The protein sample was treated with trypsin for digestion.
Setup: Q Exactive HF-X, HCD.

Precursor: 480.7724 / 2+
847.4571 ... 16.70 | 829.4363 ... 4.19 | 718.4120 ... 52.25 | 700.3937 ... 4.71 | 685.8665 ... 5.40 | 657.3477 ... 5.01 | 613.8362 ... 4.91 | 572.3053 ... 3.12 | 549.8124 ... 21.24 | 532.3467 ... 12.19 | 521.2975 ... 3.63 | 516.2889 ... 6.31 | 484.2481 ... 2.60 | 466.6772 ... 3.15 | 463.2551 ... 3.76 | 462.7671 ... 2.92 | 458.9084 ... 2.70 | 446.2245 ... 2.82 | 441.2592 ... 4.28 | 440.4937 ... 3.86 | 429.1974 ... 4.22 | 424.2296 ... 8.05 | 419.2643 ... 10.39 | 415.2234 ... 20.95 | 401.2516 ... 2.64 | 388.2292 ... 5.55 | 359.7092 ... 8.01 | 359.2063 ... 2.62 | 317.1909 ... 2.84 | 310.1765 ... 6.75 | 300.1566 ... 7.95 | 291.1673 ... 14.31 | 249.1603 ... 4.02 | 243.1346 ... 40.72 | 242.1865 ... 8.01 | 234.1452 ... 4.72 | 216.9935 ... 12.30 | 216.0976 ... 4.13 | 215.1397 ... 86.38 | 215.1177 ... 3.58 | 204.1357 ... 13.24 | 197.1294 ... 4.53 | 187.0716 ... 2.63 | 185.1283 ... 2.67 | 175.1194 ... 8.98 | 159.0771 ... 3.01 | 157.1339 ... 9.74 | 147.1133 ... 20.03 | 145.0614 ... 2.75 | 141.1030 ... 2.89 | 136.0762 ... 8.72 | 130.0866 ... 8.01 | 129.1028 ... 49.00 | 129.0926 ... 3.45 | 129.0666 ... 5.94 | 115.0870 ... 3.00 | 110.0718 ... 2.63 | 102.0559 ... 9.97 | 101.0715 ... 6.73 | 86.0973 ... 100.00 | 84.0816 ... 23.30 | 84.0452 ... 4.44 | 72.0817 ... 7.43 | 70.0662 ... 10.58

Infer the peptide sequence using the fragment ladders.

The neutral mass is 959.530 Da for the 2+ precursor at m/z 480.7724.

y series, read from the C-terminus, beginning at water plus a proton (19.018):
y1 147.1133: +128.0955 = K
y2 234.1452: +87.0319 = S
y3 291.1673: +57.0221 = G
y4 419.2643: +128.0970 = K
y5 532.3467: +113.0824 = L/I
y(n) 718.4120: +186.0653 = a gap that may be W, or A + D, or E + G (this step gives no order)
y(n) 847.4571: +129.0451 = E
Mass difference, last y ion to MH+: 113.08 = L/I

b ladder, read from the N-terminal end, beginning with a proton (1.007):
b2 243.1346: +242.1273 = a gap that may be E + L/I, or K + N (this step gives no order)
b3 300.1566: +57.0220 = G
b4 429.1974: +129.0408 = E

This spectrum was matched to LEGELKGSK, which has a computed mass of 959.529 Da. Caveat: nothing in these steps tells L from I.

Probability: 0.99
Fragment annotation:
imm E-H2O	84.0452
imm K-NH3	84.0816
imm L/I	86.0973
imm E	102.0559
y1-H2O	129.1028
y1-NH3	130.0866
internal GS	145.0614
y1	147.1133
internal EG-CO	159.0771
internal EG	187.0716
a2	215.1397
y2	234.1452
internal LK	242.1865
b2	243.1346
y3	291.1673
b3	300.1566
y7++	359.7092
y4-H2O	401.2516
y8-H2O++	415.2234
y4	419.2643
y8++	424.2296
b4	429.1974
y5	532.3467
y7	718.4120
y8-H2O	829.4363
y8	847.4571